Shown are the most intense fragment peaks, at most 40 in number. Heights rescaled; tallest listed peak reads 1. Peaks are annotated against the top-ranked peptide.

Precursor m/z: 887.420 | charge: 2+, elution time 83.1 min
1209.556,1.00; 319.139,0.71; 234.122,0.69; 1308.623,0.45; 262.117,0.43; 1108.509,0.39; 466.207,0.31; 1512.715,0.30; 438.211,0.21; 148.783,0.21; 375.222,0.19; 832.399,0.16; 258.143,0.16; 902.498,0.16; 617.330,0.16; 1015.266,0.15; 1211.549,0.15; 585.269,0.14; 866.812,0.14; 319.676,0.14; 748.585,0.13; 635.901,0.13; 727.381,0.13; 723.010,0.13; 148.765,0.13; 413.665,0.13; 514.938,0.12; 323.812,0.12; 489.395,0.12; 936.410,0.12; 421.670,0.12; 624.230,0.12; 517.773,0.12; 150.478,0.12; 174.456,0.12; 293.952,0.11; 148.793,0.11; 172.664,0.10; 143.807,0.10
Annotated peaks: 375.22 y3 +VEK | 832.40 y7 | 1108.51 y9 +FE | 1209.56 y10 +T | 1308.62 y11 +V | 1512.72 y13 +GF | 262.12 b2 +[Carbamidomethyl]-GF | 319.14 b3 +G | 466.21 b4 +F | 258.14 y2-18 | 234.12 a2 | 438.21 a4
First choice: [Carbamidomethyl]-GFGFVTFENEDVVEK (prob. 0.65)

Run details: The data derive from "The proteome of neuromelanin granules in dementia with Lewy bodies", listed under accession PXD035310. The sample was taken from Homo sapiens. Enzyme used for proteolysis: trypsin. Fragmentation: HCD; instrument: Orbitrap Fusion Lumos.